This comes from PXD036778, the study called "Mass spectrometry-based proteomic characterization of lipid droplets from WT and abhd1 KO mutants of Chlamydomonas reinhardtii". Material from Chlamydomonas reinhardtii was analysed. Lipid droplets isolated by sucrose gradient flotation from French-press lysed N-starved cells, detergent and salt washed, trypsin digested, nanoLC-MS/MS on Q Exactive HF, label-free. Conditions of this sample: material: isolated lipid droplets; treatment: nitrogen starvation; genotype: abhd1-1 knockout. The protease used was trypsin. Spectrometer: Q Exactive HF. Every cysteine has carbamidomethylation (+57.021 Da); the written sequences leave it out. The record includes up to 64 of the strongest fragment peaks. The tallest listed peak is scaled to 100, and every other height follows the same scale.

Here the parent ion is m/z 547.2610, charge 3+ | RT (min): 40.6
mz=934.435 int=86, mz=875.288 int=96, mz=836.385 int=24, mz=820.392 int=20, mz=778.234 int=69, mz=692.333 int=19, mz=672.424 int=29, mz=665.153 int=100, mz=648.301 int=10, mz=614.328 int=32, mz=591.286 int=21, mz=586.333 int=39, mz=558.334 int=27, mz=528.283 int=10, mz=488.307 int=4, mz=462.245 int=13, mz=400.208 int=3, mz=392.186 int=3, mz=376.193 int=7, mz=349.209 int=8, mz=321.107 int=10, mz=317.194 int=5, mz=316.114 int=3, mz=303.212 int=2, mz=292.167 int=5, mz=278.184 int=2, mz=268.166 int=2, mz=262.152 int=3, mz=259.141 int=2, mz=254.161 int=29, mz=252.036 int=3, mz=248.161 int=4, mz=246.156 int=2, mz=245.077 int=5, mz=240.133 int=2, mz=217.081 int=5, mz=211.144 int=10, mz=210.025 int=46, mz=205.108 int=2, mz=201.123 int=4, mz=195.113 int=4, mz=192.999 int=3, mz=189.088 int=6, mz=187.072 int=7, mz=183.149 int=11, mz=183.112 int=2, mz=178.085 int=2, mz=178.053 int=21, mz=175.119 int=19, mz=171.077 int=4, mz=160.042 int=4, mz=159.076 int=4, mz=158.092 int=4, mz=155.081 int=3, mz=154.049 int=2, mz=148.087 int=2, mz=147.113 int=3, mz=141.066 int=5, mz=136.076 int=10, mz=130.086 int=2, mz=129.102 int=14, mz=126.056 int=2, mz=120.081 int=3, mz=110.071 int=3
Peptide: ADEVYKNQTEWTR (confidence 0.99)
PTMs: none; Explained intensity: 23%; Bond coverage: 8 of 12; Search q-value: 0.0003; Precursor neutral mass: 1638.761 Da
Ions assigned:
| m/z | ion |
|---|---|
| 136.08 | Imm-Y |
| 158.09 | y1-NH3 |
| 159.08 | a2 |
| 175.12 | y1 |
| 187.07 | b2 |
| 259.14 | y2-NH3 |
| 316.11 | b3 |
| 462.25 | y3 |
| 591.29 | y4 |
| 692.33 | y5 |
| 820.39 | b7 |
| 934.44 | y7 |